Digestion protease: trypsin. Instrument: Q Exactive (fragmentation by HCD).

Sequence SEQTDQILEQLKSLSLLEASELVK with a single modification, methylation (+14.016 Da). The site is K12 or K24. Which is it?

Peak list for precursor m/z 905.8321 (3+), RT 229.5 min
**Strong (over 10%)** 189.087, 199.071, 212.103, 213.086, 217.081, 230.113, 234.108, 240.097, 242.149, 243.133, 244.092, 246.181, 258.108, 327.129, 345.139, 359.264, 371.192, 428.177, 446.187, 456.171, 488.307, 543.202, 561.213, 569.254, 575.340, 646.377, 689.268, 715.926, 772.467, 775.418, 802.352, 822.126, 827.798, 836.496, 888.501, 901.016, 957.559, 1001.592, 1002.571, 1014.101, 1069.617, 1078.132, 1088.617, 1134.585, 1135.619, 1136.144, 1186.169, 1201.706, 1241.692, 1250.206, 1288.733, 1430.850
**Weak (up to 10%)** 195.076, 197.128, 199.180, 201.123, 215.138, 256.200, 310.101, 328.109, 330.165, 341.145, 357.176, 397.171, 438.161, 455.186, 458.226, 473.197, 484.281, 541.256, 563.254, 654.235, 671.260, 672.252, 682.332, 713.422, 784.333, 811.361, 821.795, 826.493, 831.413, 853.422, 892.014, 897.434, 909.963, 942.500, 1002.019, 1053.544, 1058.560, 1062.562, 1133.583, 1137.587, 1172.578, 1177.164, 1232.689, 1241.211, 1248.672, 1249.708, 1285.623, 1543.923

Compatible with y7 at 775.418, y8 at 888.501 and y10 at 1088.617: K12. Not compatible: K24. Modification site K12, peptide SEQTDQILEQLK(+14.02)SLSLLEASELVK.

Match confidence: 90%
Marked peaks: a2 189.087, b2-H2O 199.071, int. SL 201.123, int. QT-H2O 212.103, int. LE-CO 215.138, b2 217.081, int. QT 230.113, int. EQ-H2O 240.097, int. QI 242.149, int. LE 243.133, int. DQ 244.092, y2 246.181, int. LK(+14.02) 256.200, int. EQ 258.108, b3-H2O 327.129, int. SEL 330.165, b3 345.139, int. DQI 357.176, y3 359.264, int. LEQ 371.192, b4-H2O 428.177, b4 446.187, int. TDQI 458.226, int. QTDQ 473.197, y4 488.307, b5-H2O 543.202, b5 561.213, y5 575.340, y6 646.377, b6-H2O 671.260, b6-NH3 672.252, b6 689.268, y13++ 715.926, y14++ 772.467, y7 775.418, b7 802.352, y15++ 836.496, y8 888.501, y16-H2O++ 892.014, b8-H2O 897.434, y16++ 901.016, y17++ 957.559, y9 1001.592, y18++ 1014.101, b19-NH3++ 1062.562, y19-NH3++ 1069.617, y19++ 1078.132, y10 1088.617, y21-H2O++ 1177.164, y21++ 1186.169, y11 1201.706, y22-NH3++ 1241.692, y22++ 1250.206, b11 1285.623, y12 1288.733, y13 1430.850, y14 1543.923